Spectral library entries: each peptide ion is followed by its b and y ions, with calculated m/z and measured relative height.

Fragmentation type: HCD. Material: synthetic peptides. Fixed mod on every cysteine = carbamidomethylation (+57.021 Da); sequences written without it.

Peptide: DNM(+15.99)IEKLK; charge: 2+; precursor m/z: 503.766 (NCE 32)
147.113   1000 (y1) | 230.077   761 (b2) | 260.197   640 (y2) | 315.713   22 (y5++) | 377.113   987 (b3) | 388.292   495 (y3)
389.231   436 (y6++) | 446.252   492 (y7++) | 490.197   187 (b4) | 517.334   828 (y4) | 619.239   175 (b5) | 630.419   1000 (y5)
777.454   475 (y6) | 860.418   183 (b7)

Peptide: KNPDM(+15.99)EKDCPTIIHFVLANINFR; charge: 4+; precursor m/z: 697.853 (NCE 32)
175.119   386 (y1) | 243.145   214 (b2) | 322.187   68 (y2) | 436.230   129 (y3) | 455.225   55 (b4) | 487.716   88 (b8++)
549.314   100 (y4) | 565.932   701 (b14+++) | 567.731   83 (b9++) | 614.955   440 (b15+++) | 615.841   288 (y10++) | 647.978   287 (b16+++)
663.357   343 (y5) | 666.782   77 (b11++) | 685.673   72 (b17+++) | 723.324   251 (b12++) | 734.394   859 (y6) | 779.866   412 (b13++)
823.075   98 (b21+++) | 827.975   166 (y14++) | 847.478   1000 (y7) | 849.423   498 (y21+++) | 887.437   113 (y22+++) | 921.929   77 (b15++)
946.547   566 (y8) | 965.504   91 (y16++) | 1093.615   333 (y9) | 1230.674   84 (y10)

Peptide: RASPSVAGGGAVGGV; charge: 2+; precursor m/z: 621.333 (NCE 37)
118.086   495 (y1) | 175.108   432 (y2) | 232.129   369 (y3) | 315.178   121 (b3) | 331.198   139 (y4) | 335.188   165 (b7++)
363.698   259 (b8++) | 392.209   434 (b9++) | 402.235   10 (y5) | 420.720   423 (b10++) | 456.238   70 (b11++) | 459.256   3 (y6)
499.262   88 (b5) | 505.773   10 (b12++) | 516.278   5 (y7) | 534.283   7 (b13++) | 562.794   4 (b14++) | 573.299   12 (y8)
598.331   290 (b6) | 644.336   8 (y9) | 669.368   230 (b7) | 726.389   88 (b8) | 783.411   74 (b9) | 840.432   550 (b10)
911.469   1000 (b11) | 927.489   6 (y12) | 1010.538   222 (b12) | 1067.559   102 (b13) | 1124.581   74 (b14)

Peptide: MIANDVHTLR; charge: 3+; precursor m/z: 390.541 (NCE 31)
175.119   385 (y1) | 245.132   109 (b2) | 263.658   352 (y4++) | 288.203   233 (y2) | 313.193   230 (y5++) | 316.169   16 (b3)
370.706   161 (y6++) | 389.251   594 (y3) | 427.728   318 (y7++) | 463.246   563 (y8++) | 519.788   72 (y9++) | 526.310   1000 (y4)
740.405   447 (y6) | 854.448   333 (y7) | 925.485   205 (y8)

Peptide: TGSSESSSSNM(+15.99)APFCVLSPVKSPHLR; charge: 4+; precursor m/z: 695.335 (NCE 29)
159.076   51 (b2) | 175.119   52 (y1) | 246.108   21 (b3) | 288.203   33 (y2) | 462.183   31 (b5) | 467.285   42 (y8++)
510.801   23 (y9++) | 522.315   34 (y4) | 546.305   196 (y14+++) | 549.215   16 (b6) | 567.343   25 (y10++) | 569.984   27 (y15+++)
609.347   58 (y5) | 616.877   23 (y11++) | 618.995   21 (y16+++) | 657.010   30 (y17+++) | 696.893   100 (y12++) | 737.442   23 (y6)
770.427   73 (y13++) | 818.953   1000 (y14++) | 854.472   233 (y15++) | 924.354   53 (b10) | 927.990   38 (y16++) | 933.563   62 (y8)
985.011   52 (y17++) | 1020.595   44 (y9)

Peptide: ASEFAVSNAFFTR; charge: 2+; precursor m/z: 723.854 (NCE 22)
159.076   40 (b2) | 175.119   45 (y1) | 276.167   121 (y2) | 288.119   133 (b3) | 423.235   184 (y3) | 435.187   169 (b4)
471.246   5 (y8++) | 506.225   307 (b5) | 506.764   7 (y9++) | 570.303   171 (y4) | 580.298   89 (y10++) | 605.293   301 (b6)
641.341   116 (y5) | 644.820   76 (y11++) | 688.336   22 (y12++) | 692.325   72 (b7) | 755.383   226 (y6) | 806.368   26 (b8)
842.416   1000 (y7) | 877.405   85 (b9) | 941.484   607 (y8) | 1012.521   397 (y9) | 1024.473   55 (b10) | 1159.589   153 (y10)
1171.542   28 (b11) | 1272.589   8 (b12) | 1288.632   15 (y11)

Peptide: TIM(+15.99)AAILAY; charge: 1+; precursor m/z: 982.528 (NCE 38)
182.081   68 (y1) | 215.139   341 (b2) | 253.118   33 (y2) | 362.174   1000 (b3) | 433.212   877 (b4) | 504.249   543 (b5)
617.333   99 (b6)

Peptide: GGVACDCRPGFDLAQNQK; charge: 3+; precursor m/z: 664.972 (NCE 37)
115.050   77 (b2) | 147.113   451 (y1) | 195.111   64 (y3++) | 214.119   1000 (b3) | 275.171   218 (y2) | 285.156   230 (b4)
389.214   281 (y3) | 517.273   175 (y4) | 588.310   358 (y5) | 637.336   62 (y11++) | 701.394   225 (y6) | 717.351   592 (y12++)
774.865   302 (y13++) | 816.421   130 (y7) | 854.880   332 (y14++) | 890.399   471 (y15++) | 1117.564   253 (y10)

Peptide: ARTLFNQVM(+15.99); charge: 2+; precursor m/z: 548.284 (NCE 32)
166.053   1000 (y1) | 228.146   43 (b2) | 265.122   345 (y2) | 295.176   16 (b5++) | 329.193   36 (b3) | 352.198   149 (b6++)
393.180   16 (y3) | 416.227   153 (b7++) | 442.277   227 (b4) | 465.761   18 (b8++) | 507.223   18 (y4) | 589.346   342 (b5)
654.292   7 (y5) | 703.389   341 (b6) | 831.447   726 (b7) | 930.516   298 (b8)

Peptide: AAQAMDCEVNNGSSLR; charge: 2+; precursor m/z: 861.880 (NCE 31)
143.081   153 (b2) | 175.119   205 (y1) | 271.140   750 (b3) | 342.177   651 (b4) | 375.235   125 (y3) | 462.267   126 (y4)
473.218   117 (b5) | 519.289   295 (y5) | 633.331   239 (y6) | 691.295   29 (y12++) | 747.374   818 (y7) | 846.443   450 (y8)
975.485   442 (y9) | 1135.516   707 (y10) | 1250.543   1000 (y11) | 1381.583   732 (y12) | 1452.621   417 (y13)

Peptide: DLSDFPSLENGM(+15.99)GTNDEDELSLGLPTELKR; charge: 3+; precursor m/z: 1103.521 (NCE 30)
175.119   200 (y1) | 229.118   550 (b2) | 303.214   61 (y2) | 316.150   147 (b3) | 372.224   110 (y6++) | 416.298   87 (y3)
428.766   21 (y7++) | 431.177   447 (b4) | 457.277   62 (y8++) | 513.819   67 (y9++) | 545.341   24 (y4) | 557.335   68 (y10++)
578.246   270 (b5) | 613.877   29 (y11++) | 675.298   21 (b6) | 735.912   20 (y13++) | 743.441   1000 (y6) | 856.525   145 (y7)
857.947   21 (y15++) | 875.415   31 (b8) | 913.547   526 (y8) | 914.968   23 (y16++) | 994.003   133 (y18++) | 1026.631   171 (y9)
1067.520   63 (y19++) | 1096.031   167 (y20++) | 1113.663   308 (y10) | 1153.052   283 (y21++) | 1217.574   248 (y22++) | 1226.747   93 (y11)
1274.116   60 (y23++) | 1317.632   146 (y24++) | 1355.789   114 (y12) | 1366.158   920 (y25++) | 1439.692   73 (y26++) | 1470.816   70 (y13)
1599.859   54 (y14)

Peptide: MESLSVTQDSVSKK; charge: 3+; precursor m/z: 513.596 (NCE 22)
147.113   15 (y1) | 261.090   257 (b2) | 274.674   12 (y5++) | 275.208   2 (y2) | 332.187   3 (y6++) | 348.122   26 (b3)
362.240   11 (y3) | 396.217   10 (y7++) | 446.740   39 (y8++) | 461.206   6 (b4) | 461.308   6 (y4) | 496.275   18 (y9++)
539.791   113 (y10++) | 548.238   8 (b5) | 548.340   25 (y5) | 596.333   65 (y11++) | 639.849   1000 (y12++) | 647.307   12 (b6)
663.367   33 (y6) | 696.837   2 (b13++) | 704.370   517 (y13++) | 791.426   22 (y7) | 892.473   27 (y8) | 991.542   4 (y9)
1078.574   9 (y10)

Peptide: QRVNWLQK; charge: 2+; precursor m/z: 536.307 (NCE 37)
147.113   558 (y1) | 275.171   201 (y2) | 285.167   220 (b2) | 342.682   104 (b5++) | 384.235   77 (b3) | 388.255   102 (y3)
399.224   20 (b6++) | 463.254   21 (b7++) | 498.278   564 (b4) | 574.335   31 (y4) | 684.358   1000 (b5) | 688.378   26 (y5)
787.446   47 (y6) | 797.442   758 (b6) | 925.500   213 (b7)